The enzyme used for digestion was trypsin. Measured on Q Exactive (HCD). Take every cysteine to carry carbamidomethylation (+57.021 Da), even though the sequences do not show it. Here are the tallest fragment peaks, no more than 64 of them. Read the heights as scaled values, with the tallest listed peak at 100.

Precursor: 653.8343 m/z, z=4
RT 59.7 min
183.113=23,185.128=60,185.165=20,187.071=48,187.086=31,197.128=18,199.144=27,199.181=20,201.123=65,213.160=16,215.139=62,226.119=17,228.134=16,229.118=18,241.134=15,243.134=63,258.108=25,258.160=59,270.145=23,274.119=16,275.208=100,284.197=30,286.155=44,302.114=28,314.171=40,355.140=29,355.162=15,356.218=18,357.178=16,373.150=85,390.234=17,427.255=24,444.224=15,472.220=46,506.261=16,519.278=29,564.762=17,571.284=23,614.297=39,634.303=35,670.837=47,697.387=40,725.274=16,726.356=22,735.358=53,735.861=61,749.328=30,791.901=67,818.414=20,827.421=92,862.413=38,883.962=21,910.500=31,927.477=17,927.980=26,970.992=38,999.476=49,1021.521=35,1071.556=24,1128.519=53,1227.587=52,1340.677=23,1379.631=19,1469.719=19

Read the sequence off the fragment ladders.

The precursor has m/z 653.8343 and charge 4+, which gives a neutral mass of 2611.308 Da.

y ladder from the C-terminus, baseline water + proton = 19.018:
y2 275.208: +256.190 = tentatively K + K
y3 390.234: +115.026 = D
y4 519.278: +129.044 = E
y5 634.303: +115.025 = D
y6 749.328: +115.025 = D
y7 862.413: +113.085 = L/I
y8 999.476: +137.063 = H
y9 1128.519: +129.043 = E
y10 1227.587: +99.068 = V
y11 1340.677: +113.090 = L/I
y12 1469.719: +129.042 = E
Intact peptide (MH+) less the final y ion: 1142.60 = residues not identified by this step

The b-ion series, read from the N-terminus, with a start of 1.007 (one proton):
b? 187.071: +186.064 = tentatively W, or A + D, or E + G, order unknown
b? 373.150: +186.079 = W
b? 472.220: +99.070 = V
b? 571.284: +99.064 = V

Between the cleavages of b 571.284 and y 1469.719, by the precursor mass: 572.32 = residues not identified by this step

Together the steps give <gap 186.064>WVV<gap 572.32>ELVEHLDDED<gap 256.190>, with each open stretch written as its mass. Any L could be I.

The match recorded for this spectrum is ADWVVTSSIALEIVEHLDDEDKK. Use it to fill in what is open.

The gap of 186.064 is AD, calculated 186.064.
The gap of 572.32 is TSSIAL, calculated 572.317.
The gap of 256.190 is KK, calculated 256.190.
Its calculated mass is 2611.302 Da, and the precursor gives 2611.308.

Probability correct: 0.99
Fragment annotation: {"183.113": "VT-H2O internal", "185.128": "IA internal", "185.165": "IV-CO internal", "187.071": "b2+", "199.144": "VV internal", "201.123": "VT internal", "213.160": "IV internal", "215.139": "LE-CO internal", "229.118": "VE internal", "243.134": "LE internal", "258.160": "WV-CO internal", "274.119": "DW-CO internal", "275.208": "y2+", "286.155": "WV internal", "302.114": "DW internal", "314.171": "ALE internal", "355.140": "b3-H2O+", "356.218": "LEI internal", "373.150": "b3+", "390.234": "y3+", "427.255": "IALE internal", "444.224": "a4+", "472.220": "b4+", "519.278": "y4+", "564.762": "y9++", "571.284": "b5+", "614.297": "y10++", "634.303": "y5+", "670.837": "y11++", "726.356": "y12-H2O++", "735.358": "y12++", "735.861": "y12++ M+1", "749.328": "y6+", "791.901": "y13++", "818.414": "y14-H2O++", "827.421": "y14++", "862.413": "y7+", "883.962": "y15++", "927.477": "y16++", "927.980": "y16++ M+1", "970.992": "y17++", "999.476": "y8+", "1021.521": "y18++", "1128.519": "y9+", "1227.587": "y10+", "1340.677": "y11+", "1469.719": "y12+"}